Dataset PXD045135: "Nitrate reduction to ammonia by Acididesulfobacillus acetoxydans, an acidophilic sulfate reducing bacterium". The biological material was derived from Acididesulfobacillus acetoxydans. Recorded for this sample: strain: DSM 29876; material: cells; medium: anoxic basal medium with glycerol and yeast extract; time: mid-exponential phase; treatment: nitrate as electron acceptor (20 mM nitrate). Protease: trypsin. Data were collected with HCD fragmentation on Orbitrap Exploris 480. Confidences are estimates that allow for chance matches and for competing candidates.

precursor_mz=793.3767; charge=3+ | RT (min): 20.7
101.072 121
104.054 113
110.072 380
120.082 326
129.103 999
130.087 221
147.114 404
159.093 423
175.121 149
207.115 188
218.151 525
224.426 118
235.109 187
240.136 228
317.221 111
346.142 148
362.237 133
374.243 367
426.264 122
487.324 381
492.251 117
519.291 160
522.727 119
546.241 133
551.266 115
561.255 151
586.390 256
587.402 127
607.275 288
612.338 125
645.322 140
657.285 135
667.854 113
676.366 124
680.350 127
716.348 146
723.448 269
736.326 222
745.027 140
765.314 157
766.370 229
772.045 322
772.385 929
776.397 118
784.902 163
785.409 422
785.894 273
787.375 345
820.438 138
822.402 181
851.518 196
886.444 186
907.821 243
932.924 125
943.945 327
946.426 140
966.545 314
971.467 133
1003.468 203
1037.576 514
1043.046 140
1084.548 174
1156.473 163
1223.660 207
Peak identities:
- y1, 147.114
- y2, 218.151
- y3, 317.221
- y4, 374.243
- y5, 487.324
- y6, 586.390
- y7, 723.448
- y7^2+, 362.237
- y8, 851.518
- y8^2+, 426.264
- y9, 966.545
- y10, 1037.576
- y10^2+, 519.291
- y11, 1223.660
- y11^2+, 612.338
- y12^2+, 676.366
- y16^2+, 886.444
- y17^2+, 943.945
- b2, 235.109
- b4, 492.251
- b5, 607.275
- b6, 736.326
- y1-18, 129.103
- y1-17, 130.087
- y12-17^2+, 667.854
- b3-18, 346.142
- a2, 207.115
- p-64^3+, 772.045
- p-18^3+, 787.375
- imm(Q), 101.072
- imm(M), 104.054
- imm(H), 110.072
- imm(F), 120.082
- imm(W), 159.093
Putative peptide: FSEKN[Deamidated]ESGM[Oxidation]QWADQHVIGVAK
Probability correct: 95%
Also possible: n/a
Monoisotopic mass: 2377.1009 Da
Share of listed intensity explained: 62%
Backbone bonds with an ion: 16 of 20
Protein: Ferritin- like diiron domain protein (DEACI_0288, A0A8S0WDX7)
Observed mass: 2377.108 Da
Order not fixed by the main ion series: F1-S2, E3-K4, S7-M9